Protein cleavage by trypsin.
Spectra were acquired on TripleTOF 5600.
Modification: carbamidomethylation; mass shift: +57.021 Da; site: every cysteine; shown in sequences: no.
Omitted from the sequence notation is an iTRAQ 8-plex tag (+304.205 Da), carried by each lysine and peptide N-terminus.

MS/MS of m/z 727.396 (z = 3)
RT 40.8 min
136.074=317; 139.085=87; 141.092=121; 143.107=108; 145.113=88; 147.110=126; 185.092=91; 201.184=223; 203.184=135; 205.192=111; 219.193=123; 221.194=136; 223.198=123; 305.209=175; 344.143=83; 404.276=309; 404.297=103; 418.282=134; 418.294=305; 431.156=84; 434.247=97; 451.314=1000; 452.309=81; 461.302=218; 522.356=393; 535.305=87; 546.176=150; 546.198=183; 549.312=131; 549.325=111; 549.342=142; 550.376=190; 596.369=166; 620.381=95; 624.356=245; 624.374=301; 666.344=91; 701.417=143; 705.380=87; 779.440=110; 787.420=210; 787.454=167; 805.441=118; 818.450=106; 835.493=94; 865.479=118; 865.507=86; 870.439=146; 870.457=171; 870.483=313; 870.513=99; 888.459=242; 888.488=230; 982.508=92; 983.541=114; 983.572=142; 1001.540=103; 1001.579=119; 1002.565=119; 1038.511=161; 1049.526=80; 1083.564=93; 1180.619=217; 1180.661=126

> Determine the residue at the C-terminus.
K = lysine.

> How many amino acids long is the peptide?
Its length is 14 residues.

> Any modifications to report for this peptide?
Negative.

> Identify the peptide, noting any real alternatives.
#1 ETMLSDGLNTLSYK | 99%

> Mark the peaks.
imm(Y)	136.074
b1	434.247
y1	451.314
b2	535.305
y2-18	596.369
b3	666.344
y3	701.417
b4	779.440
b7	1038.511

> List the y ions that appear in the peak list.
y1 and y3.